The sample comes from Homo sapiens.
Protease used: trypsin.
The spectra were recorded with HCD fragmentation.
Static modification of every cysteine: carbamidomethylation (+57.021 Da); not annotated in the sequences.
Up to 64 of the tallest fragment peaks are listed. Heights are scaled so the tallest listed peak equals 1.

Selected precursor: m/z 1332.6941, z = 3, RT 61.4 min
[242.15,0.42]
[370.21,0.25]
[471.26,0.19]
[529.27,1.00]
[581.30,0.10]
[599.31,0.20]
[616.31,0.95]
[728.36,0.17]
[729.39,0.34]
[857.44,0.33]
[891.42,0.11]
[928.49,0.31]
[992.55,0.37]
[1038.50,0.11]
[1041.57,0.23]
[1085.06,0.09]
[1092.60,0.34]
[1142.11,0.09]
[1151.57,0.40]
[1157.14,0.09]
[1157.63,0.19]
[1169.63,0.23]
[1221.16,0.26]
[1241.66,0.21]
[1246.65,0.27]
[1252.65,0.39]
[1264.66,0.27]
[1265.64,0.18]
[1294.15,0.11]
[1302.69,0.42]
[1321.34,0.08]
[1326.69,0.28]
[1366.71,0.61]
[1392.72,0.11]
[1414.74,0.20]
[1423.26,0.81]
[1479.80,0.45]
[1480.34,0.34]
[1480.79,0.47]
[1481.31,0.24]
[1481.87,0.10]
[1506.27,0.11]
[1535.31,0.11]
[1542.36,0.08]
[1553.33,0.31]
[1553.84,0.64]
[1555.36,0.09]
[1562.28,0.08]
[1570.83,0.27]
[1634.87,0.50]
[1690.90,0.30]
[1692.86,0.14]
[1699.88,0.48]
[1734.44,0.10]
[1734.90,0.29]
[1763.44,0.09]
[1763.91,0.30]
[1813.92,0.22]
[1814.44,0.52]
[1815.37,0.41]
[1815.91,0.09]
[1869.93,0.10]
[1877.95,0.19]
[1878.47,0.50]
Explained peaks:
- 529.27: y4
- 616.31: y5
- 1423.26: y24²⁺
- 1553.84: y26²⁺ iso1
- 1366.71: y23²⁺
- 1634.87: y27²⁺
- 1479.80: y25²⁺
- 242.15: b2
- 1302.69: y22²⁺
- 1151.57: b9
- 992.55: y17²⁺
- 729.39: y6
- 1092.60: y19²⁺
- 857.44: y7
- 928.49: y8
- 1553.33: y26²⁺
- 1690.90: b28²⁺
- 1326.69: p-H2O³⁺
- 1264.66: b10
- 1246.65: b10-H2O
- 1221.16: y21²⁺
- 370.21: b3
- 1041.57: y9
- 1169.63: y10
- 1813.92: y30²⁺
- 599.31: b5
- 1414.74: y24-NH3²⁺
- 471.26: b4
- 1877.95: y31²⁺
- 1157.63: y20²⁺ iso1
- 728.36: b6
- 891.42: b7
- 1038.50: b8
- 1392.72: b11
- 1294.15: y22-NH3²⁺
- 581.30: b5-H2O
- 1157.14: y20²⁺
- 1085.06: b17²⁺
- 1763.44: y29²⁺
Assignment: LQQTQEYFIIQYQESLRIQAQFAQLAQLSPQER
Conf.: 0.99
Other candidates: none in contention
Modifications: none
Chemical formula: C179H279N49O55
Calculated monoisotopic mass: 3995.0541 Da
Precursor mass error: +1.6 ppm
Share of listed intensity explained: 68%
Organism: Homo sapiens
Measured neutral mass: 3995.060 Da
Order not shown by the fragments: L1-Q2, S15-L16, I18-A23, P30-R33